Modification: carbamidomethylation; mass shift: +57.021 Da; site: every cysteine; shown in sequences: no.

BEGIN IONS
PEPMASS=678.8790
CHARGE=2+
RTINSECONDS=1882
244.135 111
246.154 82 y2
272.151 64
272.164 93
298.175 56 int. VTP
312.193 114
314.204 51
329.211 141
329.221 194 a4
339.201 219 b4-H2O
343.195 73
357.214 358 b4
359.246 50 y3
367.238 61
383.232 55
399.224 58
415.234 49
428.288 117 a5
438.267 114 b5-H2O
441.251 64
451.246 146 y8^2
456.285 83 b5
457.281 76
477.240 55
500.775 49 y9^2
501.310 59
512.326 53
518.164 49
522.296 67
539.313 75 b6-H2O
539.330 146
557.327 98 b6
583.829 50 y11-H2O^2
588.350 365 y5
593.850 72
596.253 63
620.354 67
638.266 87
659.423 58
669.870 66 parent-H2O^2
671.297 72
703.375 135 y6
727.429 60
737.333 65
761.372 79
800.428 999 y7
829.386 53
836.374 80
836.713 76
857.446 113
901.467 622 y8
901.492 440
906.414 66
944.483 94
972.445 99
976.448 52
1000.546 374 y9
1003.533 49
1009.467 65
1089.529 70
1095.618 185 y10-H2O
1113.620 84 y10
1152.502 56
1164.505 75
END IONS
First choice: TAALVTPDQTLAR, 99%
PTMs: none
Monoisotopic mass: 1355.7409 Da
Mass error: +1.9 ppm
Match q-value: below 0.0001
Source protein: ATP-dependent nuclease subunit B AddB (addB, A0A0H3CC48)
Residues whose order the peaks leave open: T1-A3, Q9-T10, A12-R13

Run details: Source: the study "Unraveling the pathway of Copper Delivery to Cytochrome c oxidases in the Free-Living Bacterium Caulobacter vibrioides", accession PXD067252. Taxonomy: Caulobacter vibrioides NA1000. Conditions of this sample: strain: NA1000; material: whole cells. The protein sample was treated with trypsin for digestion. Data were collected on timsTOF Pro.